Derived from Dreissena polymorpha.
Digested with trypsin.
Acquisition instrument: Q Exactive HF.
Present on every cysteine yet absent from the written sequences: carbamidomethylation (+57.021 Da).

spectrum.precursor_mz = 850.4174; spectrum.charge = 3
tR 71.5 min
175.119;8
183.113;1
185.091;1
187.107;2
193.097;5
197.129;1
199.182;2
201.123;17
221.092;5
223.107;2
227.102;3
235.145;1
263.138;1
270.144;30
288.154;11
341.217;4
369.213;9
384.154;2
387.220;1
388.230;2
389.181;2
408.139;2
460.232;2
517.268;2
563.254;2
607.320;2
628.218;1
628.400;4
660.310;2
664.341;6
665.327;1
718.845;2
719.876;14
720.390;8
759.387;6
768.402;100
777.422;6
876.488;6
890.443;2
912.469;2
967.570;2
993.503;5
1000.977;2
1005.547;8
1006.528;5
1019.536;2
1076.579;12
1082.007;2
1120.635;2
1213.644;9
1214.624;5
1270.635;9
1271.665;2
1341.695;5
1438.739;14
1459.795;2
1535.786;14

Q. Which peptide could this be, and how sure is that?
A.
1. SLSVYGYEDPPAGHAEVLFENVR	confident, 99%

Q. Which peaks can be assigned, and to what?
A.
  768.402 y14++
  270.144 b3-H2O+
  201.123 b2+
  1535.786 y14+
  719.876 y13++
  1438.739 y13+
  1076.579 y9+
  288.154 b3+
  369.213 b4-H2O+
  1270.635 y11+
  1213.644 y10+
  175.119 y1+
  1005.547 y8+
  876.488 y7+
  777.422 y6+
  664.341 y5+
  759.387 y14-H2O++
  1341.695 y12+
  193.097 internal YG-CO
  221.092 internal YG
  388.230 y3+
  460.232 internal PPAGH
  890.443 y16++
  563.254 internal PAGHAE
  384.154 internal YGY
  187.107 internal SV
  1082.007 y19++
  517.268 y4+
  607.320 b6+
  408.139 internal YED
  235.145 internal VY-CO
  183.113 b2-H2O+
  387.220 b4+
  263.138 internal VY

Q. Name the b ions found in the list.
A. b2, b3, b4 and b6.

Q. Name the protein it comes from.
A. Acyl-CoA dehydrogenase (DPMN_187919, A0A9D4DPW6), residues 226 to 248.